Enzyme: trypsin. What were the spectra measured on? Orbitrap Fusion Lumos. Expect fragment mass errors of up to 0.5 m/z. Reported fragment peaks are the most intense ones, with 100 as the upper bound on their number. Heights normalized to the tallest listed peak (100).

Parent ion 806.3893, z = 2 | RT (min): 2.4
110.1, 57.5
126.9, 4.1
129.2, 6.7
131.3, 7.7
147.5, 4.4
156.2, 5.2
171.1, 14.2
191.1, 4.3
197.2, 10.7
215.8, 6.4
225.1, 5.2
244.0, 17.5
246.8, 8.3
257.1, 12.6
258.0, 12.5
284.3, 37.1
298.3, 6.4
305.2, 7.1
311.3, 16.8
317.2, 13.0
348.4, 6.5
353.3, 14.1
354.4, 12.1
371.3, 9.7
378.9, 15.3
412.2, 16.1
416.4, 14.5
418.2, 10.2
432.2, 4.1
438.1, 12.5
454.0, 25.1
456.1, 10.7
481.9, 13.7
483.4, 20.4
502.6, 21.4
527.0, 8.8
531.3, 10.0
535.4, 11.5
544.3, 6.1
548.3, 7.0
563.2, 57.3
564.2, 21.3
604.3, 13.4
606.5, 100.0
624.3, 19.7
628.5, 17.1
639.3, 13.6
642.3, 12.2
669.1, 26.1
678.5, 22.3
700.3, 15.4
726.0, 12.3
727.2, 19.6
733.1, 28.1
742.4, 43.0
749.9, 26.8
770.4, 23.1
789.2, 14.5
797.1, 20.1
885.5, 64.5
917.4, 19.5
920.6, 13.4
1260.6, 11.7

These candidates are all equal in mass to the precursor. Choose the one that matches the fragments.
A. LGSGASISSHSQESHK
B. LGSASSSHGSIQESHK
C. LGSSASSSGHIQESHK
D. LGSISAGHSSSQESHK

B

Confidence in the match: 99%
Peaks accounted for: 284.3 -> y2 | 371.3 -> y3 | 628.5 -> y5 | 885.5 -> y8 | 642.3 -> y12 2+ | 749.9 -> y15 2+ | 171.1 -> b2 | 416.4 -> b5 | 727.2 -> b8 | 129.2 -> y1-H2O | 353.3 -> y3-H2O | 311.3 -> b4-H2O | 110.1 -> imm H